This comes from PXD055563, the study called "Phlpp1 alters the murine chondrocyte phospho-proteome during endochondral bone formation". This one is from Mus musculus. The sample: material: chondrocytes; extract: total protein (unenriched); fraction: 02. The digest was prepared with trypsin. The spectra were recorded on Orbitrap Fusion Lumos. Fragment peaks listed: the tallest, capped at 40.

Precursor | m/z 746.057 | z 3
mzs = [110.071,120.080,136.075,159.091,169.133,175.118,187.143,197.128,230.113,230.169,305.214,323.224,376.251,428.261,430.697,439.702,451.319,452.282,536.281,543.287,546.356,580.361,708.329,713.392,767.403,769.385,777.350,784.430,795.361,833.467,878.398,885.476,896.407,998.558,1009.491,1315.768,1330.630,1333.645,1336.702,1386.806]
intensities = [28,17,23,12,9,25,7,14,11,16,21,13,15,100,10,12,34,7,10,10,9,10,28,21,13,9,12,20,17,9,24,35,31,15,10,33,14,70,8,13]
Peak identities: 175.118 y1; 428.261 y4; 543.287 y5; 713.392 y7; 784.430 y8; 885.476 y9; 998.558 y10; 376.251 b1; 536.281 b2; 708.329 b4; 795.361 b5; 896.407 b6; 1009.491 b7; 767.403 y8-17; 777.350 b5-18; 878.398 b6-18; 169.133 PV-28 internal; 197.128 PV internal; 230.113 TQ internal; 305.214 cleaved tag
Top candidate: [TMTpro]-AC[Carbamidomethyl]GDSTLTQITAGLDPVGR 0.99
Modified residues: a TMTpro tag on the N-terminus and carbamidomethylation on C2
Molecular formula: C87[13C]7H159N25[15N]2O33S
Share of listed intensity explained: 55%
Bond coverage: 13 of 18
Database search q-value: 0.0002
Measured neutral mass: 2235.149 Da
Residues whose order the peaks leave open: G3-D4, T8-Q9, G13-L14, P16-G18